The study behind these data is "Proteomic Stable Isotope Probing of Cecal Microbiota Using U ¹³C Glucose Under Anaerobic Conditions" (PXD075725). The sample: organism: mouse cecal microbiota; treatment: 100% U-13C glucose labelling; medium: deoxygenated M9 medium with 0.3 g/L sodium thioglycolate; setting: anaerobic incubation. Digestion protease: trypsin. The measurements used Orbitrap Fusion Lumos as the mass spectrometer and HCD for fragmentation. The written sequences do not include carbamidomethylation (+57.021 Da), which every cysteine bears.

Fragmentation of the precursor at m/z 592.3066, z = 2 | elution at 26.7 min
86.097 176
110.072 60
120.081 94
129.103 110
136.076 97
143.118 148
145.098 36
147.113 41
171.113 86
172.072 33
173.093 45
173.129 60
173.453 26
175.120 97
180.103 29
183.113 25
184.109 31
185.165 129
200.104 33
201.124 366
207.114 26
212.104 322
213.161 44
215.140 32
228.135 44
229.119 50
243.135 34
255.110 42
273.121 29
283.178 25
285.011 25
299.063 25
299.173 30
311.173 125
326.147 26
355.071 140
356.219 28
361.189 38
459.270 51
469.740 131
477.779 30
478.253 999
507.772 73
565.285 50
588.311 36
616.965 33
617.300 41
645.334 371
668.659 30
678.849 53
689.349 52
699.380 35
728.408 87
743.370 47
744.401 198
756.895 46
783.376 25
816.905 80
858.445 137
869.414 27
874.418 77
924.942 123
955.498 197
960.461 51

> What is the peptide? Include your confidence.
DIPNVGENAVR
Confidence: confident, 99%

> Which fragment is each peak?
y1: 175.120
y4: 459.270
y5: 588.311
y6: 645.334
y7: 744.401
y8: 858.445
y9: 955.498
y9^2: 478.253
b2: 229.119
y9-NH3^2: 469.740
a2: 201.124
AV-CO internal: 143.118
AV internal: 171.113
PN-CO internal: 184.109
PN internal: 212.104
PNV internal: 311.173
imm. L/I: 86.097

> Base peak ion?
You are looking at y9^2 at m/z 478.253, which corresponds to the last 9 residues (PNVGENAVR), charge 2+.

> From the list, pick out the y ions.
y1, y4, y5, y6, y7, y8 and y9.

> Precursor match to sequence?
Calculated m/z: 592.3069; error: -0.6 ppm.